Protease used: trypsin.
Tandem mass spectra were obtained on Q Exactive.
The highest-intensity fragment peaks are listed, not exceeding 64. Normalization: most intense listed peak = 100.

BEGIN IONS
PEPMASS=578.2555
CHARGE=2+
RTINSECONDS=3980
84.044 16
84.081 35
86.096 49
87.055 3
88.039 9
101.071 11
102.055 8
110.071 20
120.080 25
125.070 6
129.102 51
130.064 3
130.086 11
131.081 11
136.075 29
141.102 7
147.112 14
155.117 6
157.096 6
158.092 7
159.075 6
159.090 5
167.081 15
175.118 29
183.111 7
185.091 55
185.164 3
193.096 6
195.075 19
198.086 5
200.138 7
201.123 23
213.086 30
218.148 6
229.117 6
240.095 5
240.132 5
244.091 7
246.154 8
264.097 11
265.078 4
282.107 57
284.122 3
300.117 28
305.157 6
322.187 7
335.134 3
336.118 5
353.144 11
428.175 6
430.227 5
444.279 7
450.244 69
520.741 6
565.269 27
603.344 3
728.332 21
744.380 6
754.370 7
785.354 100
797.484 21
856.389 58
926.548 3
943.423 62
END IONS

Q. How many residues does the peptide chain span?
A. 11 residues.

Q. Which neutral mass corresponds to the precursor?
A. Taking the proton mass 1.00728 off the m/z and then multiplying by 2 gives 1154.496 Da.

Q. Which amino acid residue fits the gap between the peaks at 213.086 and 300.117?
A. The residue mass of serine (S) is 87.032, which matches the gap of 87.031.

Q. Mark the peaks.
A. y_1 175.12; y_2 322.19; y_4 450.24; y_5 565.27; y_6 728.33; y_7 785.35; y_8 856.39; y_9 943.42; y_10^2 520.74; b_2 213.09; b_3 300.12; b_5 428.18; y_1-NH3 158.09; y_2-NH3 305.16; b_2-H2O 195.08; b_3-H2O 282.11; b_4-H2O 353.14; a_1 88.04; a_2 185.09; internal SA-CO 131.08; internal SA 159.08; internal DGA 244.09; internal GYD 336.12; immonium F 120.08; immonium Y 136.08

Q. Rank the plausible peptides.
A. DPSAGYDGAFR, probability 99%

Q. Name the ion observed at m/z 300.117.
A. m/z 300.117 is due to b_3, that is, the first 3 residues (DPS), charge 1+.

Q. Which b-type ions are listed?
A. b2, b3 and b5.